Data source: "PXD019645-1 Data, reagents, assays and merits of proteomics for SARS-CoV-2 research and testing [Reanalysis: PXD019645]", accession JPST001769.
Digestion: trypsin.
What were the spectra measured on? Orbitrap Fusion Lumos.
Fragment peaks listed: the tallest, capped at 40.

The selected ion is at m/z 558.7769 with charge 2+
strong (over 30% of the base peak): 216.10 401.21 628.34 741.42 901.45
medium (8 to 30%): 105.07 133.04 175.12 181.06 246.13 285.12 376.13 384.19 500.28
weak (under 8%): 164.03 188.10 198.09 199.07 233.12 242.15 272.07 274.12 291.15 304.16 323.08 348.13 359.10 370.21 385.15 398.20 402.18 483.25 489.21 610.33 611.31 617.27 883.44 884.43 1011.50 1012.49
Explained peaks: y1 = 175.12, y2 = 304.16, y3 = 401.21, y4 = 500.28, y5 = 628.34, y6 = 741.42, y7 = 901.45, b2 = 216.10, b3 = 376.13, b4 = 489.21, b5 = 617.27, y3-NH3 = 384.19, y4-NH3 = 483.25, y5-H2O = 610.33, y5-NH3 = 611.31, y7-H2O = 883.44, y7-NH3 = 884.43, y8-H2O = 1011.50, y8-NH3 = 1012.49, b2-H2O = 198.09, b2-NH3 = 199.07, b3-NH3 = 359.10, a2 = 188.10, a3 = 348.13, int(LQ) = 242.15, int(C[Carbamidomethyl]L-CO) = 246.13, int(C[Carbamidomethyl]L) = 274.12, int(QC[Carbamidomethyl]L) = 402.18, immonium C(cam) = 133.04
Interpretation: SQC[Carbamidomethyl]LQVPER, 99%
Modifications: carbamidomethylation on C3
Calculated mass: 1115.5393 Da
Error: -0.1 ppm
Backbone bonds with an ion: 7 of 8
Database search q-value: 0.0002
Observed mass: 1115.539 Da